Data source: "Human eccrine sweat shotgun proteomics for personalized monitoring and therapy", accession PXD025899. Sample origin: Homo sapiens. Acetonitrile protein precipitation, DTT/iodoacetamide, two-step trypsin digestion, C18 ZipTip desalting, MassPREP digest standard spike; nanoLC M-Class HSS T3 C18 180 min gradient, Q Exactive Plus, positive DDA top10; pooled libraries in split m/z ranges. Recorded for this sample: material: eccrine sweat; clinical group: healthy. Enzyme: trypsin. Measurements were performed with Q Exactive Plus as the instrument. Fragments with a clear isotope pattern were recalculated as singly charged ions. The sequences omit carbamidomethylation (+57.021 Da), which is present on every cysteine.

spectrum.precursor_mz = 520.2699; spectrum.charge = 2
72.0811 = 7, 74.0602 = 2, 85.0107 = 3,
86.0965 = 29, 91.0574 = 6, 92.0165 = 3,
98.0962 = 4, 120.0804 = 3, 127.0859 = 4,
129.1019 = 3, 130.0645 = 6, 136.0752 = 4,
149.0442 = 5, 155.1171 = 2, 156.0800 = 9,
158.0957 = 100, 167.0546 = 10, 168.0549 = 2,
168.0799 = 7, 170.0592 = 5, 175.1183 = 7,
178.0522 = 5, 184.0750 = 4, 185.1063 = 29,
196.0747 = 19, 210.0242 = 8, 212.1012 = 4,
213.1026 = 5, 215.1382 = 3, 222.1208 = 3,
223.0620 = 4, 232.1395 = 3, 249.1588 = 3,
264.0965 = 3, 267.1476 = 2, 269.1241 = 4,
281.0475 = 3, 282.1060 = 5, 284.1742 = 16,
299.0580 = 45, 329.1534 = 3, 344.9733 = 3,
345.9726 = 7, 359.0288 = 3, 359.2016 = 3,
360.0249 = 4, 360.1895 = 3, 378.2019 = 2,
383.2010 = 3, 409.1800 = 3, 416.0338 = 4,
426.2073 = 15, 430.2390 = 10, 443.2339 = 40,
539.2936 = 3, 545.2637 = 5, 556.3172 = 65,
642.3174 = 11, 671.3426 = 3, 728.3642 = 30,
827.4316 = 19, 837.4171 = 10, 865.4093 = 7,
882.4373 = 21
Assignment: (+26)-WVGDLPNGR
Assignment confidence: good
Calculated mass: 1038.5247 Da
Mass error: +0.5 ppm
Share of listed intensity explained: 45%
Bonds covered: 7 of 8
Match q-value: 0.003
Protein match: Mucin-like protein 1 (MUCL1, Q96DR8)
Location: 79-87
Neutral mass: 1038.525 Da
Matched peaks:
* 175.1183 = y1
* 232.1395 = y2
* 443.2339 = y4
* 222.1208 = y4(2+)
* 556.3172 = y5
* 671.3426 = y6
* 728.3642 = y7
* 827.4316 = y8
* 213.1026 = b1
* 865.4093 = b8
* 329.1534 = y3-NH3
* 426.2073 = y4-NH3
* 539.2936 = y5-NH3
* 185.1063 = a1
* 284.1742 = a2
* 837.4171 = a8
* 212.1012 = PN internal
* 269.1241 = PNG internal
* 72.0811 = imm V
* 86.0965 = imm L/I